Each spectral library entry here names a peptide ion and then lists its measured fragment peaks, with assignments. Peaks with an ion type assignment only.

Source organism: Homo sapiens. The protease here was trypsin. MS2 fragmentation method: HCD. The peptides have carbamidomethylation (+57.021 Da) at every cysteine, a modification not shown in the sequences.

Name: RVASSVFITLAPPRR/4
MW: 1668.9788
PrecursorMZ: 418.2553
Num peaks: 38
112.09 3 imm(R-NH3)
120.08 100 imm(F)
157.13 3 internal-LA-CO
175.12 20 y1
185.13 4 internal-LA
187.15 23 internal-IT-CO
197.13 4 internal-IT-H2O
215.14 14 internal-IT
219.15 20 internal-VF-CO
233.17 18 internal-FI-CO
247.15 7 internal-VF
254.65 3 y4-NH3++
261.16 6 internal-FI
263.17 16 y4++
298.69 10 y5++
299.22 3 a3
327.21 3 b3
351.21 4 internal-PPR
355.23 13 y6++
362.21 4 internal-FIT
405.75 60 y7++
414.25 3 b4
428.28 4 y3
462.30 33 y8++
473.29 10 a5
483.27 13 b5-H2O
501.28 32 b5
508.30 6 y4-NH3
525.33 14 y4
535.83 39 y9++
572.35 20 a6
579.34 4 y5-NH3
583.32 7 b6-NH3
596.37 7 y5
600.35 28 b6
719.42 5 a7
747.42 14 b7
810.49 4 y7
Reliability: 99%

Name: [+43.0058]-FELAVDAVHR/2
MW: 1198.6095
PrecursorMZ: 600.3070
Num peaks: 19
185.13 4 internal-LA
191.08 54 b1
312.18 9 y2
320.12 74 b2
384.21 6 y7++
405.21 5 a3
411.25 5 y3
433.21 33 b3
440.75 13 y8++
482.28 27 y4
496.27 4 y9-H2O++
504.24 17 b4
505.27 4 y9++
597.31 51 y5
696.38 62 y6
767.41 100 y7
880.50 46 y8
991.53 5 y9-H2O
1009.54 21 y9
Reliability: 90%

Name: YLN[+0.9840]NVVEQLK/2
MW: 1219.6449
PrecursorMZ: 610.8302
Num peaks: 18
147.11 11 y1
242.19 74 y2-H2O
249.16 96 a2
260.20 3 y2
277.15 15 b2
329.14 12 internal-N[+0.9840]NV
357.18 5 internal-VEQ
370.25 3 y3-H2O
371.23 9 y3-NH3
388.25 9 y3
499.29 3 y4-H2O
517.30 19 y4
616.37 22 y5
715.43 14 y6
829.47 11 y7
927.49 8 y8-NH3
944.50 100 y8
1057.60 10 y9
Reliability: 95%